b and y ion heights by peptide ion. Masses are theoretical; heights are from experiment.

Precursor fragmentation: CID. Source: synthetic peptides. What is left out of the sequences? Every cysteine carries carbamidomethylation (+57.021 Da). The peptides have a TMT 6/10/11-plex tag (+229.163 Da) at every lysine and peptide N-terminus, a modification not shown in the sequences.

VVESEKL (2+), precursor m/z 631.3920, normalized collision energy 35
329.24	460	b(1)
428.31	220	b(2)
489.36	340	y(2)
557.35	450	b(3)
565.84	999	b(6)^2
618.40	90	y(3)
644.38	60	b(4)
705.43	470	y(4)
773.42	260	b(5)
834.48	350	y(5)
933.55	769	y(6)

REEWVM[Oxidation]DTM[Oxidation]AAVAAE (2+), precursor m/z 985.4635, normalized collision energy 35
515.31	42	b(2)
596.29	250	b(7)^2
644.36	83	b(3)
720.33	83	b(9)^2
755.85	166	b(10)^2
779.36	83	y(8)
791.37	708	b(11)^2
830.44	125	b(4)
840.90	916	b(12)^2
876.42	999	b(13)^2
911.94	416	b(14)^2
929.50	166	b(5)
1076.54	42	b(6)
1191.57	458	b(7)

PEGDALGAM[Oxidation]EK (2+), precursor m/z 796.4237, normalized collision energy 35
376.28	210	y(1)
456.27	250	b(2)
505.32	80	y(2)
513.29	40	b(3)
628.31	999	b(4)
652.35	40	y(3)
699.35	210	b(5)
723.39	50	y(4)
780.41	140	y(5)
812.44	210	b(6)
869.46	90	b(7)
893.50	80	y(6)
940.49	100	b(8)
964.53	519	y(7)
1079.56	20	y(8)
1087.53	40	b(9)
1136.58	150	y(9)
1216.57	110	b(10)
1265.62	10	y(10)

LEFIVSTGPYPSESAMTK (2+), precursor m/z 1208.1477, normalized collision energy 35
343.25	40	b(1)
376.28	40	y(1)
472.30	340	b(2)
477.32	110	y(2)
608.36	100	y(3)
619.37	589	b(3)
679.40	70	y(4)
732.45	859	b(4)
749.38	50	y(12)^2
766.43	210	y(5)
831.52	899	b(5)
895.48	60	y(6)
898.97	10	y(15)^2
918.55	360	b(6)
982.51	40	y(7)
1019.60	150	b(7)
1037.02	10	y(17)^2
1076.62	200	b(8)
1079.56	719	y(8)
1173.67	20	b(9)
1242.62	50	y(9)
1336.73	290	b(10)
1339.68	629	y(10)
1396.70	999	y(11)
1497.75	390	y(12)
1520.82	20	b(12)
1584.78	729	y(13)
1649.86	40	b(13)
1683.85	350	y(14)
1736.89	20	b(14)
1796.93	90	y(15)
1807.93	30	b(15)
1938.97	40	b(16)
1944.00	60	y(16)

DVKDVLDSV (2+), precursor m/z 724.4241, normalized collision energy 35
345.20	30	b(1)
458.78	320	b(4)^2
508.31	60	b(5)^2
564.86	120	b(6)^2
622.37	999	b(7)^2
665.88	100	b(8)^2
916.55	20	b(4)
1004.58	10	y(7)
1103.65	20	y(8)

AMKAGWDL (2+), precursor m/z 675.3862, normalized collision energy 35
301.21	30	b(1)
430.78	40	b(4)^2
432.25	20	b(2)
459.77	60	y(6)^2
552.33	70	b(6)^2
561.27	40	y(5)
609.84	999	b(7)^2
917.56	10	b(5)
918.52	30	y(6)
1049.57	30	y(7)

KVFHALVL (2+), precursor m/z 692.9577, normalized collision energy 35
344.25	20	y(3)
485.82	100	b(4)^2
521.33	210	b(5)^2
577.88	529	b(6)^2
587.43	20	b(1)
627.41	999	b(7)^2
686.50	10	b(2)
798.49	10	y(7)
833.56	30	b(3)

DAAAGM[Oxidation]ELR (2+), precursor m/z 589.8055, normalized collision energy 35
288.20	10	y(2)
345.20	20	b(1)
558.31	999	b(4)
834.41	10	y(8)
891.41	10	b(7)

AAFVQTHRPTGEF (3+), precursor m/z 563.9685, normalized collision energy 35
166.09	31	y(1)
301.21	31	b(1)
372.24	77	b(2)
422.21	200	y(7)^2
472.73	108	y(8)^2
492.78	77	b(7)^2
519.31	722	b(3)
536.76	61	y(9)^2
550.25	246	y(5)
570.83	415	b(8)^2
586.30	108	y(10)^2
618.38	430	b(4)
619.35	169	b(9)^2
659.83	15	y(11)^2
669.88	77	b(10)^2
695.35	15	y(12)^2
698.39	307	b(11)^2
706.35	277	y(6)
746.44	261	b(5)
762.91	999	b(12)^2
843.41	292	y(7)
847.49	154	b(6)
944.46	277	y(8)
1072.52	46	y(9)

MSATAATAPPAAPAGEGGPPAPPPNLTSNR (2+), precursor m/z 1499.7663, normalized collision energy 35
448.24	20	b(2)
519.28	100	b(3)
620.33	180	b(4)
691.36	230	b(5)
762.40	430	b(6)
801.42	40	y(7)
863.45	430	b(7)
898.47	130	y(8)
934.49	839	b(8)
935.97	200	y(20)^2
995.53	999	y(9)
1031.54	40	b(9)
1033.03	210	y(22)^2
1066.56	10	y(10)
1068.55	30	y(23)^2
1163.62	30	y(11)
1199.63	70	b(11)
1260.67	300	y(12)
1270.67	190	b(12)
1317.69	80	y(13)
1319.66	10	y(29)^2
1367.72	30	b(13)
1374.71	250	y(14)
1438.76	20	b(14)
1560.78	60	y(16)
1624.82	50	b(16)
1631.81	10	y(17)
1681.84	20	b(17)
1728.87	659	y(18)
1738.86	100	b(18)
1799.90	170	y(19)
1835.92	20	b(19)
1870.94	80	y(20)
1932.97	10	b(20)
1967.99	110	y(21)

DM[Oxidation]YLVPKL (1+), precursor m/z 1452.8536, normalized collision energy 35
492.23	10	b(2)
586.41	999	y(3)
655.30	60	b(3)
685.48	130	y(4)
768.38	230	b(4)
798.57	40	y(5)
867.45	759	b(5)
961.63	30	y(6)
1108.66	260	y(7)
1321.76	230	b(7)

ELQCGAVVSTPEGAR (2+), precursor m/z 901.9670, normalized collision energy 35
303.18	240	y(3)
359.21	519	b(1)
432.22	20	y(4)
472.30	380	b(2)
529.27	410	y(5)
600.36	519	b(3)
630.32	170	y(6)
717.35	619	y(7)
722.86	10	y(14)^2
760.39	260	b(4)
816.42	609	y(8)
817.41	500	b(5)
915.49	310	y(9)
986.53	210	y(10)
987.51	999	b(7)
1043.55	589	y(11)
1086.58	819	b(8)
1173.61	250	b(9)
1203.58	679	y(12)
1274.66	180	b(10)
1331.64	320	y(13)
1444.72	490	y(14)
1500.76	210	b(12)
1557.78	30	b(13)
1628.82	110	b(14)